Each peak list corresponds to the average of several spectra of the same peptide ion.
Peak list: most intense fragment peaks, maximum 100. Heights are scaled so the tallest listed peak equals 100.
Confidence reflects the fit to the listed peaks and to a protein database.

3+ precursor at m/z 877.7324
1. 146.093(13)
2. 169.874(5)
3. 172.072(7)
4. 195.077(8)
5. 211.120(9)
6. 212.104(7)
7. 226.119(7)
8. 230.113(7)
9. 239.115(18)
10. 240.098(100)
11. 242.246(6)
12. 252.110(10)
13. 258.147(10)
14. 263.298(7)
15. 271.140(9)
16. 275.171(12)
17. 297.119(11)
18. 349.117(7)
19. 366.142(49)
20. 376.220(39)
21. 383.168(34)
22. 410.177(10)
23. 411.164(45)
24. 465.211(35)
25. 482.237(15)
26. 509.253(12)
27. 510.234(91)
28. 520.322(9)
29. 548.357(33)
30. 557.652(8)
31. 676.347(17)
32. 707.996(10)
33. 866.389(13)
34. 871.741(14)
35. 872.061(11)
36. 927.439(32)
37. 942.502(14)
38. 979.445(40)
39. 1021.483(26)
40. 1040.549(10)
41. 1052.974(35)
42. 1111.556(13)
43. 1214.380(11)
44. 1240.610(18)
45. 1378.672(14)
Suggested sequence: QQGNVFSC(+57.02)SVM(+15.99)HEALHNHYTQK, 70%; alternatively QQGNVFSC(+57.02)SVMH(+15.99)EALHNHYTQK, 20%
Marked peaks under the best match: int. GN at 172.072, int. TQ-H2O at 212.104, int. TQ at 230.113, b2-H2O at 239.115, b2-NH3 at 240.098, int. HN at 252.110, y2-NH3 at 258.147, int. GNV at 271.140, y2 at 275.171, b3-NH3 at 297.119, y3 at 376.220, b4-H2O at 410.177, b4-NH3 at 411.164, b5-H2O at 509.253, b5-NH3 at 510.234, y5 at 676.347, p-H2O³⁺ at 871.741, p-NH3³⁺ at 872.061, y7 at 927.439, y16²⁺ at 979.445, y8 at 1040.549, y17²⁺ at 1052.974, y9 at 1111.556, y10 at 1240.610

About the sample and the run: Fragment ions were generated by HCD.